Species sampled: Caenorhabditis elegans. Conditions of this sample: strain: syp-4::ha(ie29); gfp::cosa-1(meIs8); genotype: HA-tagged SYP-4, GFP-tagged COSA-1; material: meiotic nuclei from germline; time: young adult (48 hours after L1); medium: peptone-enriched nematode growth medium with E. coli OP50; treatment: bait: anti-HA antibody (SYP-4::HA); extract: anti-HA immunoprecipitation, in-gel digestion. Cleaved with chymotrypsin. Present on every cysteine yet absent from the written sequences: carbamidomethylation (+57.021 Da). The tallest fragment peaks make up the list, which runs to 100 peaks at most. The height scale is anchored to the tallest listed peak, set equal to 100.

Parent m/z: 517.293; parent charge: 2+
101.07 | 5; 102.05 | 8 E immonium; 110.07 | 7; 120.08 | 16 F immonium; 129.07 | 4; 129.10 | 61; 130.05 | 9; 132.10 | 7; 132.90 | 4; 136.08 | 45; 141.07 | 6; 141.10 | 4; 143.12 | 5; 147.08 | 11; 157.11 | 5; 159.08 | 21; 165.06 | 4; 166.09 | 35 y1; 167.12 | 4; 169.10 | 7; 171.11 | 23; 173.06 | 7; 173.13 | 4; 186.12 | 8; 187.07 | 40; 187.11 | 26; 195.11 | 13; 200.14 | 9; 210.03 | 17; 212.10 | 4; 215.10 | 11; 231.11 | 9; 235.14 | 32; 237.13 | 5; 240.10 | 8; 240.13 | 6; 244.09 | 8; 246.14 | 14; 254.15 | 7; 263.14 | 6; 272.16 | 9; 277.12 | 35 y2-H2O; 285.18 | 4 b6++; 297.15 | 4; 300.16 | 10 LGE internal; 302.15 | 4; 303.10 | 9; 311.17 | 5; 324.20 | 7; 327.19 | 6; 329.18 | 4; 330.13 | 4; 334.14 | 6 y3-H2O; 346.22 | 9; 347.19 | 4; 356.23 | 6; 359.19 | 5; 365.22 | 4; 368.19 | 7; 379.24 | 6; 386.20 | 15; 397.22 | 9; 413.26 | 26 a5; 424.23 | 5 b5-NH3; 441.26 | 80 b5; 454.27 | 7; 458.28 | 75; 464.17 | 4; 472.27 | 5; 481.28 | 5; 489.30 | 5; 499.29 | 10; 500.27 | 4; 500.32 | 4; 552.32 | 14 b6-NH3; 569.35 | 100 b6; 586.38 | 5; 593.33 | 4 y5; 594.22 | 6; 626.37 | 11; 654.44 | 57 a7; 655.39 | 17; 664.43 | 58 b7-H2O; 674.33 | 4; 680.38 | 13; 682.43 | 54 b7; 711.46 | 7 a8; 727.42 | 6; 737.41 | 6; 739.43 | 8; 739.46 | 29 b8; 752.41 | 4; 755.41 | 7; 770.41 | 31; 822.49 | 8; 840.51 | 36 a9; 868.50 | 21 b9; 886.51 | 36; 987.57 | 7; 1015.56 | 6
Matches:
1. RAAAAKLGEF	secure
Mods: none
Bonds covered: 5 of 9
Protein match: Probable serine/threonine-protein phosphatase PP2A regulatory subunit (paa-1, Q09543)
Cleavage: one end was not made by the enzyme
Residues whose order the peaks leave open: R1-A5